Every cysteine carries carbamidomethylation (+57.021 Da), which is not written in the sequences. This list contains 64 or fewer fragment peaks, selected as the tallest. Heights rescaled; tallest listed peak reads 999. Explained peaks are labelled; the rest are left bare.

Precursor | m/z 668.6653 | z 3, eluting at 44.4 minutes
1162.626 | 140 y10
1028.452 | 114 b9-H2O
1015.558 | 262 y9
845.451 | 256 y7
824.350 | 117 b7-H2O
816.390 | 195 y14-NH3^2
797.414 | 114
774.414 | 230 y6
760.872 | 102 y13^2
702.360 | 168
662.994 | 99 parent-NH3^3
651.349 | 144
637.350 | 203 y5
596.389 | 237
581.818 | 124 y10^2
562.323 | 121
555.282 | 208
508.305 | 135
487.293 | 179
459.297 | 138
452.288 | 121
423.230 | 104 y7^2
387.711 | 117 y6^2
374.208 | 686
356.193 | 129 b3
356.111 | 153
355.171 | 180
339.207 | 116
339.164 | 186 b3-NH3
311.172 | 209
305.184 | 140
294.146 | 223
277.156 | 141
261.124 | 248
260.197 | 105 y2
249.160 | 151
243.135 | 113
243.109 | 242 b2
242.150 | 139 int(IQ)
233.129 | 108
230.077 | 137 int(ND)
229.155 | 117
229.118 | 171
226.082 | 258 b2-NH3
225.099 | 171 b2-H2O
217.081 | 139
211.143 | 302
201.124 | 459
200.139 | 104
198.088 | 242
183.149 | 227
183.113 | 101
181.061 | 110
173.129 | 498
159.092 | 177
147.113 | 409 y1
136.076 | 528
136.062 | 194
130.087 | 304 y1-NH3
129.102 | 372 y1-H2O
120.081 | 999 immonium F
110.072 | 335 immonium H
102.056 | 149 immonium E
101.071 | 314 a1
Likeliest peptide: QNIQNDEFGLAHEFTIK (99%)
PTMs: none; Calculated monoisotopic mass: 2002.9749 Da; Precursor mass error: -0.4 ppm; Intensity explained: 46%; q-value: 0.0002; Order taken from the database: Q1-N2, N5-E7, G9-L10, E13-T15

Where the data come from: The sample derives from Saccharomyces cerevisiae. Sample details: material: affinity-purified protein complexes from cell lysate; medium: YPD rich medium; time: grown to OD600 1.0; extract: anti-FLAG or IgG bead affinity purification, on-bead trypsin digest. The digesting enzyme was trypsin. Setup: Q Exactive HF, HCD.